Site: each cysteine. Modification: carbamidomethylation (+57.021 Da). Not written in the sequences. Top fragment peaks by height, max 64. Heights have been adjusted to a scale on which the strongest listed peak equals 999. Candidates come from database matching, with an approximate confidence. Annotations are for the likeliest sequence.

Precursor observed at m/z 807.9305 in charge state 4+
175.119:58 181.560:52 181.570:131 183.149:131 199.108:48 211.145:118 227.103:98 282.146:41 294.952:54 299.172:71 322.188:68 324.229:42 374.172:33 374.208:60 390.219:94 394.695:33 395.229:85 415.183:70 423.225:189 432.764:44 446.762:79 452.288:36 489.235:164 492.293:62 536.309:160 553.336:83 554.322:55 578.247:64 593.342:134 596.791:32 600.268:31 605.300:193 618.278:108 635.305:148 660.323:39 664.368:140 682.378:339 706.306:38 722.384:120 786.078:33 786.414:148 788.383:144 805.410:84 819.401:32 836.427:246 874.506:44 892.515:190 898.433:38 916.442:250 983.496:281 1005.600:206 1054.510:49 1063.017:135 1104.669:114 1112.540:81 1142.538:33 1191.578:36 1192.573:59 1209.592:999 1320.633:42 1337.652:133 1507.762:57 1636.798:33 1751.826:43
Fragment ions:
ion	m/z
y(1) +R	175.119
y(2) +F	322.188
y(3) +K(ac)	492.293
y(4) +T	593.342
y(5) +E	722.384
y(6) +N	836.427
y(7) +F	983.496
y(8) +E	1112.540
y(9) +P	1209.592
y(9)^2	605.300
y(10) +Q	1337.652
y(11) +K(ac)	1507.762
y(12) +E	1636.798
y(13) +D	1751.826
y(16)^2 +PLY	1063.017
b(2) +EP	227.103
b(5) +TIL	554.322
b(6) +Q	682.378
b(8) +PL	892.515
b(9) +L	1005.600
b(10) +V	1104.669
y(6)-NH3	819.401
y(9)-H2O	1191.578
y(9)-NH3	1192.573
y(9)-NH3^2	596.791
y(10)-NH3	1320.633
y(10)-H2O^2	660.323
y(16)-NH3^2	1054.510
b(4)-H2O	423.225
b(5)-H2O	536.309
b(6)-H2O	664.368
b(8)-H2O	874.506
a(2)	199.108
internal PL-CO	183.149
internal PL	211.145
internal K(ac)Q	299.172
internal PLL	324.229
internal PEF	374.172
internal PLY	374.208
internal DEK(ac)	415.183
internal ILQP	452.288
internal PLYD	489.235
internal PTILQ	553.336
internal YDEK(ac)	578.247
internal PLYDE	618.278
internal PLYDEK(ac)	788.383
Likeliest peptide: EPTILQPLLVPLYDEK(ac)QPEFNETK(ac)FR
Certainty: 90%
Mods: acetylation on K16 and acetylation on K24
Elemental formula: C150H230N34O45
Mass error: +5.4 ppm
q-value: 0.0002
Organism: Saccharomyces cerevisiae
Neutral mass: 3227.693 Da

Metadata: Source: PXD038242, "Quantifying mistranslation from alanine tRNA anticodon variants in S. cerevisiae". Material from Saccharomyces cerevisiae was analysed. Conditions of this sample: material: cells; medium: medium lacking leucine and uracil. Enzyme used for proteolysis: trypsin. Data were collected with HCD fragmentation on Orbitrap Eclipse.